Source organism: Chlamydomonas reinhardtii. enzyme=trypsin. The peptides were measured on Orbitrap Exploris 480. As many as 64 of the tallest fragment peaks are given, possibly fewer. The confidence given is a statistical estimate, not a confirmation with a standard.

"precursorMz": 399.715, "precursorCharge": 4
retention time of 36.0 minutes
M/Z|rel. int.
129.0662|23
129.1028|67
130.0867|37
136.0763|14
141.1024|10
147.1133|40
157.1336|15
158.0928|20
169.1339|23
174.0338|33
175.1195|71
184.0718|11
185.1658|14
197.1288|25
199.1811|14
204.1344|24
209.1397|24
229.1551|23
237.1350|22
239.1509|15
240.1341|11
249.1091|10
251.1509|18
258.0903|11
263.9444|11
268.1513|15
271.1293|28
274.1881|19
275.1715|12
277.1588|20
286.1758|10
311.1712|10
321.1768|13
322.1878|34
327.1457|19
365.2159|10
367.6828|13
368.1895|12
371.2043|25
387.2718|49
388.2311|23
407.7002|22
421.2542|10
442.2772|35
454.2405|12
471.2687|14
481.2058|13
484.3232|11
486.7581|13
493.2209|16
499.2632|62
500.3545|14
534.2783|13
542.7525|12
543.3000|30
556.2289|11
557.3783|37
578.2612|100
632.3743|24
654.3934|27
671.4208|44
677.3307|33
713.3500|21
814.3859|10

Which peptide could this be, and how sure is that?
VRDQVAIHVPC[Carbamidomethyl]SSK (firm)

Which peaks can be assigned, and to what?
578.2612 [y5+]; 129.1028 [y1-H2O+]; 499.2632 [b4+]; 147.1133 [y1+]; 130.0867 [y1-NH3+]; 322.1878 [int AIH]; 677.3307 [y6+]; 371.2043 [b3+]; 407.7002 [y7++]; 239.1509 [b2-NH3+]; 471.2687 [a4+]; 481.2058 [y4+]; 321.1768 [y3+]; 814.3859 [y7+]; 421.2542 [int VAIH]

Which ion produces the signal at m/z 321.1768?
Peak at m/z 321.1768, assigned y3+: the last 3 residues (SSK), charge 1+.

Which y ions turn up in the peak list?
y1, y3, y4, y5, y6 and y7.

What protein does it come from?
D-lactate dehydrogenase (cytochrome) (CHLRE_06g288700v5, A8J2E9), residues 983 to 996; number of other genes with the same peptide: 1.

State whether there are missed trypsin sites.
Cleavage did not occur after R2; the total is 1.